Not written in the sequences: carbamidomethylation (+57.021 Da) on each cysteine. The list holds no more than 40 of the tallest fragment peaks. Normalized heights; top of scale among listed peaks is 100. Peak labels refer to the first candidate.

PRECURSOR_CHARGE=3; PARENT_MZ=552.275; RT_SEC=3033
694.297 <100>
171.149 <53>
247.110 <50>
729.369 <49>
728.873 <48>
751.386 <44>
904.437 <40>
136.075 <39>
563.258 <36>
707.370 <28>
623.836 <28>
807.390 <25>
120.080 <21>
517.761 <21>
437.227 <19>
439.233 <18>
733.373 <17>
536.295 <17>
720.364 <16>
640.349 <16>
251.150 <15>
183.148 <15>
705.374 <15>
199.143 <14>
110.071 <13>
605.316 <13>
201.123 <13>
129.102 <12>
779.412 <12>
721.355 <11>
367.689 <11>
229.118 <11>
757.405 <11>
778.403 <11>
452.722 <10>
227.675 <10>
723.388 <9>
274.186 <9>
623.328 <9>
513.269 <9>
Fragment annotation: y2 +VR at 274.186, y4 +CE at 563.258, y5 +M at 694.297, y6 +L at 807.390, y7 +P at 904.437, y7++ at 452.722, b2 +IH at 251.150, b3 +W at 437.227, b4 +V at 536.295, b5 +S at 623.328, b6 +Q at 751.386, b5-H2O at 605.316, b6-H2O at 733.373, a6 at 723.388, internal EV-CO at 201.123, internal EV at 229.118, Imm-H at 110.071
Candidates:
* IHWVSQPLMCEVR - very strong, 99%
Theoretical neutral mass: 1653.8120 Da
Bonds covered: 9 of 12
Protein match: Glutamine--tRNA ligase (QARS1, P47897)
Location: 678-690
Cleavage: one end was not made by the enzyme
Order taken from the database: I1-H2, C10-E11, V12-R13

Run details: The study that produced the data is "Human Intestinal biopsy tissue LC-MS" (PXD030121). Organism of origin: Homo sapiens. Sample conditions: material: colon biopsy tissue; clinical group: severe ulcerative colitis; treatment: none (no infliximab history). Digestion was done with trypsin. MS2 spectra: HCD, acquired on Orbitrap Exploris 480.